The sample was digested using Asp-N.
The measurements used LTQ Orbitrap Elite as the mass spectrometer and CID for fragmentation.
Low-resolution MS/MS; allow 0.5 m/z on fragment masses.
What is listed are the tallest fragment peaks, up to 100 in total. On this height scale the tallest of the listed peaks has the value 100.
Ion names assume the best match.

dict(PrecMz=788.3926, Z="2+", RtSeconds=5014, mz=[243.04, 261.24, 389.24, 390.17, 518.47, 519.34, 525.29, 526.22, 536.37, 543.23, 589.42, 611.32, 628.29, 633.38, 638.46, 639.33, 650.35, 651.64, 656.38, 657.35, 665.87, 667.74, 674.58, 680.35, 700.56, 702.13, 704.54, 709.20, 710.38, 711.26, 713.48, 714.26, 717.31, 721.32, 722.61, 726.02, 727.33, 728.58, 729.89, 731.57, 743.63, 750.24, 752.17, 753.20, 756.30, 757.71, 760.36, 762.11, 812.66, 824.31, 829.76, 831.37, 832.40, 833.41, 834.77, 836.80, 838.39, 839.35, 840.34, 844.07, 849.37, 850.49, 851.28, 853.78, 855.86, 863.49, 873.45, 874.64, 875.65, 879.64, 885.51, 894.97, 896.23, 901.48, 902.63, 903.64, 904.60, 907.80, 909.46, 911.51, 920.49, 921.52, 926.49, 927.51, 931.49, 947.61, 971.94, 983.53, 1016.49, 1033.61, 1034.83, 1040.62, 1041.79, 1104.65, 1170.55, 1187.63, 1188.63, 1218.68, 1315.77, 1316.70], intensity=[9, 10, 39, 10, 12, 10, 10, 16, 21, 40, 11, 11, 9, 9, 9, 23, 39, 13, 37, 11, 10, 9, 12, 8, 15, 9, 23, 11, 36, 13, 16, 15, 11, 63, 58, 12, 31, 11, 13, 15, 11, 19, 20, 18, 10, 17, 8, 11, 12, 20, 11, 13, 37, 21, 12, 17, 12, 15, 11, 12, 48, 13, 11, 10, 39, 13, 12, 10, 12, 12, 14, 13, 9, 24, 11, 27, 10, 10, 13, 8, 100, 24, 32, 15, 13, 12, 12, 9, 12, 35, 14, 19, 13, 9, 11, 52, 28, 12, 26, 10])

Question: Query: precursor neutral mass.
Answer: 1574.771 Da. Working: subtract the proton mass 1.00728 from the m/z, then multiply by 2.

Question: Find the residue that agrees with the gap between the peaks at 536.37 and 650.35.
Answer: The gap comes to 113.98. The residue that fits is asparagine (N), residue mass 114.04.

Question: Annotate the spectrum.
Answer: 261.24 y(2) | 389.24 y(3) | 536.37 y(4) | 650.35 y(5) | 721.32 y(6) | 849.37 y(7) | 920.49 y(8) | 1033.61 y(9) | 1104.65 y(10) | 1218.68 y(11) | 674.58 y(12)++ | 543.23 b(5) | 656.38 b(6) | 727.33 b(7) | 926.49 b(9) | 1040.62 b(10) | 1187.63 b(11) | 1315.77 b(12) | 722.61 b(13)++ | 832.40 y(7)-NH3 | 525.29 b(5)-H2O | 526.22 b(5)-NH3 | 639.33 b(6)-NH3 | 710.38 b(7)-NH3 | 838.39 b(8)-NH3 | 909.46 b(9)-NH3 | 1170.55 b(11)-NH3 | 390.17 y(3) 13C | 657.35 b(6) 13C | 711.26 b(7)-NH3 13C | 833.41 y(7)-NH3 13C | 850.49 y(7) 13C | 921.52 y(8) 13C | 927.51 b(9) 13C | 1041.79 b(10) 13C | 1188.63 b(11) 13C | 1316.70 b(12) 13C

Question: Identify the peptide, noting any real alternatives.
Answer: DLENALAQANFKQN
Posterior probability: 0.99

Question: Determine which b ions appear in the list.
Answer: b5, b6, b7, b9, b10, b11, b12 and b13.

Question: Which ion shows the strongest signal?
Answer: m/z 920.49 is identified as y(8), representing the last 8 residues (AQANFKQN), charge 1+.

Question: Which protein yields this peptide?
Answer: Cystathionine beta-lyase (str3, O94350), residues 377 to 390.